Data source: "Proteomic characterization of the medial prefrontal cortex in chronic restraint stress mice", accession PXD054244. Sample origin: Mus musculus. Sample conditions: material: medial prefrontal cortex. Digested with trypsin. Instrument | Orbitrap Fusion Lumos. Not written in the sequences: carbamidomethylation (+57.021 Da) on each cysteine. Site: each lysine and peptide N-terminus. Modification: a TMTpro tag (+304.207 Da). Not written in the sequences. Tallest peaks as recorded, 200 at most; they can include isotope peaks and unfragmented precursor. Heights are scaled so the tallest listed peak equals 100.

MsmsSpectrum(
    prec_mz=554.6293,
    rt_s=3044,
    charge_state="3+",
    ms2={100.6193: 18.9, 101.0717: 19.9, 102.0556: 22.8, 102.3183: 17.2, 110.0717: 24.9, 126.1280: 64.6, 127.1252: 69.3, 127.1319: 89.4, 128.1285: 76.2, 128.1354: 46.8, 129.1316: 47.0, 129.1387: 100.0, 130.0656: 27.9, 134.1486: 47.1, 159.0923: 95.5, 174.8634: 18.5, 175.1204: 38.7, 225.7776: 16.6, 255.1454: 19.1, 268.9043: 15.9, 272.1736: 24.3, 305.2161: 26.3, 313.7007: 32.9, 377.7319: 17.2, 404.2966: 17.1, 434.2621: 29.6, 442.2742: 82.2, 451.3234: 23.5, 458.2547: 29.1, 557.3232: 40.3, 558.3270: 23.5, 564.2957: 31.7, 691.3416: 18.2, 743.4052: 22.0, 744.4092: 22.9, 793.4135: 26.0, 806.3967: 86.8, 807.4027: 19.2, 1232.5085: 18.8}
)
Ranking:
#1 EQEDLWVWPR	0.99
Modifications: only the fixed ones; Formula: C71[13C]7H113N17[15N]2O21; Residues the ladder does not order: Q2-D4
Annotation: 101.0717 is Q immonium; 102.0556 is E immonium; 126.1280 is reporter; 127.1252 is reporter; 127.1319 is reporter; 128.1285 is reporter; 128.1354 is reporter; 129.1316 is reporter; 129.1387 is reporter; 134.1486 is reporter; 159.0923 is W immonium; 175.1204 is y1; 255.1454 is y2-NH3; 272.1736 is y2; 305.2161 is tag ion; 434.2621 is b1; 458.2547 is y3; 557.3232 is y4; 558.3270 is y4 13C; 743.4052 is y5; 806.3967 is b4; 807.4027 is b4 13C